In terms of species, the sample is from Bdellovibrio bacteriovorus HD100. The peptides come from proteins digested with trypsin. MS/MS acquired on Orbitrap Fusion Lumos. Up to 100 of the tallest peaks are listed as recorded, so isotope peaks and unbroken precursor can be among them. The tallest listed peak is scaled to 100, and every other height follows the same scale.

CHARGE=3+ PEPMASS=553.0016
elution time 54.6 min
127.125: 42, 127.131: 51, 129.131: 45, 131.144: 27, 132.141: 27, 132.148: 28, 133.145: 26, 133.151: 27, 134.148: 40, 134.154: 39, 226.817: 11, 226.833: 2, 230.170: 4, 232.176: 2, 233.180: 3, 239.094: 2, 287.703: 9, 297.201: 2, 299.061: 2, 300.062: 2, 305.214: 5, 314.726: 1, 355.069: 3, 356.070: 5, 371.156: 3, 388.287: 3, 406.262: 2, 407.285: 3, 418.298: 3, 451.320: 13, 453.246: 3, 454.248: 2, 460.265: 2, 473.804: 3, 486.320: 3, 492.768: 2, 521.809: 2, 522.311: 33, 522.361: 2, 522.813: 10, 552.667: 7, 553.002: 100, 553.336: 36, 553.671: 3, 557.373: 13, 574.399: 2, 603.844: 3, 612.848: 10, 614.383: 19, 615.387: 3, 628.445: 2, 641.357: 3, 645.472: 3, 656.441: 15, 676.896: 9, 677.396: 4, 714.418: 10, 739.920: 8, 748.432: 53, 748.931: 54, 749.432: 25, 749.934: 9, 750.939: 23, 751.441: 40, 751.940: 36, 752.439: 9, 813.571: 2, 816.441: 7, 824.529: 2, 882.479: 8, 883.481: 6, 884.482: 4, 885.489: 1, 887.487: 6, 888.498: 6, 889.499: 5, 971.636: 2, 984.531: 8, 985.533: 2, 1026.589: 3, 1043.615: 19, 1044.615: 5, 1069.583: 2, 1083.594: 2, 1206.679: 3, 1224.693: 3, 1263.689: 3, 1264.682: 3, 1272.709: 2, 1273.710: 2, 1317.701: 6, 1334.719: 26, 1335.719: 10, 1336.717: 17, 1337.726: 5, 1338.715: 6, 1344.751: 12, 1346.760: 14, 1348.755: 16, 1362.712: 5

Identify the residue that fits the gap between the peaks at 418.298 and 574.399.
Observed difference: 156.101. Matching residue: arginine (R). Residue mass: 156.101.

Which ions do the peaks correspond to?
ion	m/z
y(1) +K[TMTpro]	451.320
y(2) +Y	614.383
y(4) +SD	816.441
y(6) +PA	984.531
y(6)(2+)	492.768
y(7) +V	1083.594
b(1) +[TMTpro]-L	418.298
b(2) +R	574.399
b(2)(2+)	287.703
b(7)	1043.615
b(7)(2+)	522.311
b(8) +Y	1206.679
b(8)(2+)	603.844
b(2)-17	557.373
b(3)-17	656.441
b(5)-17	824.529
b(7)-17	1026.589
a(3)	645.472
prec(3+)	553.002
int. PASD	371.156
whole tag	305.214
reporter	127.125
reporter	127.131
reporter	129.131
reporter	131.144
reporter	132.141
reporter	132.148
reporter	133.145
reporter	133.151
reporter	134.148
reporter	134.154
b(7)(2+)+i	522.813
prec(3+)+i	553.336
prec(3+)+2i	553.671
y(2)+i	615.387
y(6)+i	985.533
b(7)+i	1044.615

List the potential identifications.
#1 [TMTpro]-LRVPASDYK[TMTpro], probability 0.99

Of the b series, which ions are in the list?
b1, b2, b7 and b8.

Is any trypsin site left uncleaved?
missed=1; after R2.

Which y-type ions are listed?
y1, y2, y4, y6 and y7.

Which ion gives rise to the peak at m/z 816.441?
The ion at m/z 816.441 is y(4), corresponding to the last 4 residues (SDYK), charge 1+.